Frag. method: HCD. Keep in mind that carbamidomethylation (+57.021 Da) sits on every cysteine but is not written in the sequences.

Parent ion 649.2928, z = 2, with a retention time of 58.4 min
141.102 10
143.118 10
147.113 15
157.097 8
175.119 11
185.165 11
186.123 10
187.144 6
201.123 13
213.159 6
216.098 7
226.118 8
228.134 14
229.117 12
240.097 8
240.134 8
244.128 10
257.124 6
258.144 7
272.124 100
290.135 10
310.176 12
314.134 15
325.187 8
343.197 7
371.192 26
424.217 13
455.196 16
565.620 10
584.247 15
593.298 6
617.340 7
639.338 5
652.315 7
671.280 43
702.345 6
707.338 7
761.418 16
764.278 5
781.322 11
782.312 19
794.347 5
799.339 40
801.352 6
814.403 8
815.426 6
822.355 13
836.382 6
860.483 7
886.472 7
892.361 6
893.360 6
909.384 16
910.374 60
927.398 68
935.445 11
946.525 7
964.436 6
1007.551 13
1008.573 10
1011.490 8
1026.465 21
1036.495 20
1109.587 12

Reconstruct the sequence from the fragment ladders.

In neutral form, the 2+ precursor at m/z 649.2928 has a mass of 1296.571 Da.

For the y series, read from the C-terminus and start from water plus a proton (19.018):
y1 147.113: +128.095 = K
y2 310.176: +163.063 = Y
y3 424.217: +114.041 = N
y4 584.247: +160.030 = C(+57.02)
y5 671.280: +87.033 = S
y6 799.339: +128.059 = Q
y7 927.398: +128.059 = Q
y8 1026.465: +99.067 = V
Subtracting the last y ion from MH+: 271.11 = a gap that may be D + R (this step gives no order)

b series, reading in from the N-terminus, initial value a proton (1.007):
b2 272.124: +271.117 = a gap that may be D + R (this step gives no order)
b3 371.192: +99.068 = V

Putting the steps together: {271.117}VQQSCNYK. This is not a full sequence.

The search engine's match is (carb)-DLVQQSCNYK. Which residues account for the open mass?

271.117 Da is (carb)-DL, whose residues add up to 271.117.
Its calculated mass is 1296.577 Da, and the precursor gives 1296.571.

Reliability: 99%
Peaks accounted for: 272.124 = b2, 927.398 = y7, 910.374 = y7-NH3, 671.280 = y5, 799.339 = y6, 371.192 = b3, 1026.465 = y8, 782.312 = y6-NH3, 909.384 = y7-H2O, 455.196 = y7-H2O++, 147.113 = y1, 584.247 = y4, 228.134 = internal VQ, 424.217 = y3, 310.176 = y2, 781.322 = y6-H2O, 185.165 = internal LV-CO, 244.128 = a2, 216.098 = internal QS, 343.197 = a3, 257.124 = internal QQ, 213.159 = internal LV